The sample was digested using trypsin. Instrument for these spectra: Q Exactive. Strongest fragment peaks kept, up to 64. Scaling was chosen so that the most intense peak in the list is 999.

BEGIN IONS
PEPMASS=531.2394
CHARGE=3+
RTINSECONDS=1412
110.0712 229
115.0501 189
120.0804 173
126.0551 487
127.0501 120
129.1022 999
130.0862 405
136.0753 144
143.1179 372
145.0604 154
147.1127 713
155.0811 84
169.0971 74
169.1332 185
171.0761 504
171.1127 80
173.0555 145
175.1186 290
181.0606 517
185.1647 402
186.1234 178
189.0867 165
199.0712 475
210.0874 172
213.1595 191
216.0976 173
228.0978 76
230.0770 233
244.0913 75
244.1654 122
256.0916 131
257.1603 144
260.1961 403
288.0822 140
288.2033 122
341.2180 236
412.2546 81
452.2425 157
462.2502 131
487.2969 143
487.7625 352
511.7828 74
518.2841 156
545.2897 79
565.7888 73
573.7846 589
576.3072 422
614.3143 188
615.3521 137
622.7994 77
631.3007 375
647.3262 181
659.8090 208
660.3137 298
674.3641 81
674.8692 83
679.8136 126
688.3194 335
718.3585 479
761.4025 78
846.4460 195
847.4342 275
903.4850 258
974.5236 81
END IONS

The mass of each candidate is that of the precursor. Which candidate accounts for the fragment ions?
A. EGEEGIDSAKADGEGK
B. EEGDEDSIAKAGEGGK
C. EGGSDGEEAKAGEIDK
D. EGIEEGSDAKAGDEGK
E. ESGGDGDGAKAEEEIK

Candidate E. The b and y ion matches total 1 for A, 1 for B, 4 for C, 1 for D and 12 for E.

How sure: confident, 99%
Annotated peaks:
* 129.1022 = y1-18
* 130.0862 = y1-17
* 147.1127 = y1
* 189.0867 = a2
* 199.0712 = b2-18
* 230.0770 = int. GGD
* 244.0913 = int. DGA
* 256.0916 = b3-18
* 257.1603 = int. GAK
* 260.1961 = y2
* 288.0822 = int. DGD
* 487.7625 = y9^2+
* 518.2841 = y4
* 573.7846 = y11^2+
* 631.3007 = y12^2+
* 647.3262 = y5
* 659.8090 = y13^2+
* 660.3137 = y13^2+ M+1
* 679.8136 = y14-17^2+
* 688.3194 = y14^2+
* 718.3585 = y6
* 846.4460 = y7
* 974.5236 = y9